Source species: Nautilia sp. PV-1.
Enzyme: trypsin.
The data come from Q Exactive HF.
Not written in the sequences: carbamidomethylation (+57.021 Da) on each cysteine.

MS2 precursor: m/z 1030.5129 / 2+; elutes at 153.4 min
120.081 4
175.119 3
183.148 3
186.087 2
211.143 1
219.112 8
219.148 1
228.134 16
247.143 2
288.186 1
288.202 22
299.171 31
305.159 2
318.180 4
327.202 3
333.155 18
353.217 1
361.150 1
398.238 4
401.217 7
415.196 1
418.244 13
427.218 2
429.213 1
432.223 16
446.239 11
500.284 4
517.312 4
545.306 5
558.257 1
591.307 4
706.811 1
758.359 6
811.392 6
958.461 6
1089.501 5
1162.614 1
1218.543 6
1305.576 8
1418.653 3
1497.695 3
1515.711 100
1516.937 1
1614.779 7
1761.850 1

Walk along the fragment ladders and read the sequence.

The precursor's neutral mass is 2059.011 Da, given m/z 1030.5129 and charge 2+.

Beginning at water plus a proton (19.018), read the y ions from the C-terminus:
y1 175.119: +156.101 = R
y2 288.202: +113.083 = L/I
y ion 591.307: +303.105 = residues left unassigned
y ion 811.392: +220.085 = a gap that may be G + Y (this step gives no order)
y ion 958.461: +147.069 = F
y ion 1089.501: +131.040 = M
y ion 1218.543: +129.042 = E
y ion 1305.576: +87.033 = S
y ion 1418.653: +113.077 = L/I
y ion 1515.711: +97.058 = P
y ion 1614.779: +99.068 = V
y ion 1761.850: +147.071 = F
Gap from the last y ion to MH+: 298.17 = residues left unassigned

b ions in order from the N-terminus, measured from a proton (1.007):
b2 228.134: +227.127 = a gap that may be A + R, or L/I + N, or Q + V (this step gives no order)
b3 299.171: +71.037 = A
b4 446.239: +147.068 = F
b5 545.306: +99.067 = V

Together the steps give <227.127>AFVPLSEMF<220.085><303.105>LR, with each open stretch written as its mass. L = Leu or Ile.

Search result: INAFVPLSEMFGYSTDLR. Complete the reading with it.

IN accounts for the 227.127 gap (calc. 227.127).
GY accounts for the 220.085 gap (calc. 220.085).
STD accounts for the 303.105 gap (calc. 303.107).
Total: 2059.008 Da calculated, 2059.011 Da from the precursor.

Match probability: 0.99
Fragment matches: {"120.081": "Imm-F", "175.119": "y1", "183.148": "internal PL-CO", "186.087": "internal NA", "211.143": "internal PL", "219.112": "internal AF", "219.148": "internal FV-CO", "228.134": "b2", "247.143": "internal FV", "288.202": "y2", "299.171": "b3", "318.180": "internal AFV", "333.155": "internal NAF", "418.244": "a4", "427.218": "internal PLSE", "429.213": "b4-NH3", "432.223": "internal NAFV", "446.239": "b4", "517.312": "a5", "545.306": "b5", "558.257": "internal PLSEM", "591.307": "y5", "758.359": "y13++", "811.392": "y7", "958.461": "y8", "1089.501": "y9", "1218.543": "y10", "1305.576": "y11", "1418.653": "y12", "1497.695": "y13-H2O", "1515.711": "y13", "1614.779": "y14", "1761.850": "y15"}